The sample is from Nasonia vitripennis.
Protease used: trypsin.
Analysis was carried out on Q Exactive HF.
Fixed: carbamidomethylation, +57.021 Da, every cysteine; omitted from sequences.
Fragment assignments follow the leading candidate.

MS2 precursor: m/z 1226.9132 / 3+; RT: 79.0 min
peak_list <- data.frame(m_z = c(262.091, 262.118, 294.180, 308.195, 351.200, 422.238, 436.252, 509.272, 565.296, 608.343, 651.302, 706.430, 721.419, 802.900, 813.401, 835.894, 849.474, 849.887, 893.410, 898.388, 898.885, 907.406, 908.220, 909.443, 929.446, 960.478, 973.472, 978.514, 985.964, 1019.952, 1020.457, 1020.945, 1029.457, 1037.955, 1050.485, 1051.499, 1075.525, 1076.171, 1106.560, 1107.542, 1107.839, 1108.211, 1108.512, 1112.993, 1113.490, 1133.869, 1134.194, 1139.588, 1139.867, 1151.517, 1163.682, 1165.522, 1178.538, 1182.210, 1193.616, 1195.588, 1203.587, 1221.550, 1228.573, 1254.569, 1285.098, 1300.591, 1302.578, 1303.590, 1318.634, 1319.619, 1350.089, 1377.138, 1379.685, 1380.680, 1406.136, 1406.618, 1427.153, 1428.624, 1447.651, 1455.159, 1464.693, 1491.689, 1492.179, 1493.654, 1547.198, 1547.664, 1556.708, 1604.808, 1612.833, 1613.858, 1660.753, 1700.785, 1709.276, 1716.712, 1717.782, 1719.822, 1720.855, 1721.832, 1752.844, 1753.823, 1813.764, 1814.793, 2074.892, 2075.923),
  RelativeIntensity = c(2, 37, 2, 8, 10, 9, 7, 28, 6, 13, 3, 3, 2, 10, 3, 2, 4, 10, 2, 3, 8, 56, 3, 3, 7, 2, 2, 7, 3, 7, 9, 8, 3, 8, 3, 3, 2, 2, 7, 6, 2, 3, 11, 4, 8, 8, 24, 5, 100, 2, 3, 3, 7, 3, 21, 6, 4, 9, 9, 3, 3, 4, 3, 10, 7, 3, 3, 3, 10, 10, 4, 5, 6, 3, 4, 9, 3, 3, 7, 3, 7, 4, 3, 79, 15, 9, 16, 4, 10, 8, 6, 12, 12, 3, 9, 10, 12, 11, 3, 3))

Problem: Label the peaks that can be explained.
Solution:
- 294.180: y2
- 351.200: y3
- 422.238: y4
- 509.272: y5
- 608.343: y6
- 721.419: y7
- 849.474: y8
- 978.514: y9
- 1106.560: y10
- 1193.616: y11
- 1379.685: y12
- 1604.808: y14
- 802.900: y14^2
- 1719.822: y15
- 985.964: y17^2
- 1050.485: y18^2
- 1165.522: y20^2
- 1427.153: y24^2
- 1491.689: y25^2
- 1660.753: y28^2
- 1709.276: y29^2
- 1139.867: y29^3
- 262.118: b2
- 1464.693: b12
- 2074.892: b17
- 1037.955: b17^2
- 1547.198: y26-17^2
- 1700.785: y29-17^2
- 909.443: b8-18
- 1203.587: b10-18
- 1029.457: b17-17^2
- 1406.618: b23-18^2
- 308.195: int(PPL)
- 436.252: int(PPLQ)
- 565.296: int(PPLQE)
- 1380.680: y12 iso1
- 1492.179: y25^2 iso1

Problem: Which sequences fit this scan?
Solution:
1) FNPPLQETFFKDDENHDPQWSQEQIVSAGFK	99%